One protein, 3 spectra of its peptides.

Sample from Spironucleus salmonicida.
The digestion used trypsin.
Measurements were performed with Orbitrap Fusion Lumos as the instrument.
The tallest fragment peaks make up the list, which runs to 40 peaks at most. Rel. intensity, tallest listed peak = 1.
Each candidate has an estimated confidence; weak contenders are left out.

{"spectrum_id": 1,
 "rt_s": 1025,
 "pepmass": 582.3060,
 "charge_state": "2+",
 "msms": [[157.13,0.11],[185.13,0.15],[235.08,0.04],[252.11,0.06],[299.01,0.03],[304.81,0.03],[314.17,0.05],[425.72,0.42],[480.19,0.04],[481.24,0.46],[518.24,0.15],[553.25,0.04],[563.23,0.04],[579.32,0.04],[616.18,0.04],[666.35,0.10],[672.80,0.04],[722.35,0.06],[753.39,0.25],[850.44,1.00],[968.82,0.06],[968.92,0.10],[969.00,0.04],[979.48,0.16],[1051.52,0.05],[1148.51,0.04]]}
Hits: {"LAEPSSFREK": "firm, 99%"}
Peak identities:
ion	m/z
a2	157.13
b2	185.13
b3	314.17
y7(2+)	425.72
y8-H2O(2+)	481.24
y4	579.32
y5	666.35
y6	753.39
y7	850.44
y8	979.48

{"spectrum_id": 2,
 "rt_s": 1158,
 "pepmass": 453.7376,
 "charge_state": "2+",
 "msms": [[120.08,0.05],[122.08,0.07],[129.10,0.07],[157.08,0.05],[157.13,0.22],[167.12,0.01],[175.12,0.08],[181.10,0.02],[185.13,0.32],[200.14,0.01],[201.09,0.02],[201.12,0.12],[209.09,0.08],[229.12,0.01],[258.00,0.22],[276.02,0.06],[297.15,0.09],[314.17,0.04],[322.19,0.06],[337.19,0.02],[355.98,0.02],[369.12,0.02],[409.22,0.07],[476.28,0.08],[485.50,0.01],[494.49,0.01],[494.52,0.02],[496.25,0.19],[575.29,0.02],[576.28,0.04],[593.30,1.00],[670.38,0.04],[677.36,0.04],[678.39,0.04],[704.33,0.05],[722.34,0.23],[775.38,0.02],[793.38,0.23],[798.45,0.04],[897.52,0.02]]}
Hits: {"LAEPSSFR": "firm, 99%"}
Peak identities:
ion	m/z
imm. F	120.08
a2	157.13
b2-H2O	167.12
y1	175.12
b2	185.13
int. AE	201.09
y5(2+)	297.15
b3	314.17
y2	322.19
y3	409.22
y4	496.25
y5-H2O	575.29
y5-NH3	576.28
y5	593.30
y6-H2O	704.33
y6	722.34
y7-H2O	775.38
y7	793.38

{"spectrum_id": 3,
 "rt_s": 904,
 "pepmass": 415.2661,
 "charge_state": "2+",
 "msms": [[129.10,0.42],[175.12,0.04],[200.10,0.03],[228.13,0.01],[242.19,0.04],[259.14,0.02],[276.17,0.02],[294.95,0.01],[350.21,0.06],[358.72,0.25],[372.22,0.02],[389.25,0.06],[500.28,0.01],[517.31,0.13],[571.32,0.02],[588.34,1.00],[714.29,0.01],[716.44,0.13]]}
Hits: {"IKAQLTR": "firm, 99%"}
Peak identities:
ion	m/z
y1	175.12
int. AQ	200.10
b2	242.19
y2-NH3	259.14
y2	276.17
y6-NH3(2+)	350.21
y6(2+)	358.72
y3-NH3	372.22
y3	389.25
y4-NH3	500.28
y4	517.31
y5-NH3	571.32
y5	588.34
y6	716.44

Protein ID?
Replication factor C, subunit 3 (SS50377_22950, V6M120).

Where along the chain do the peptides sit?
IKAQLTR (23-29), LAEPSSFR (238-245), LAEPSSFREK (238-247).

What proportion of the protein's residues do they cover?
They account for 17 of the protein's 307 residues (6%).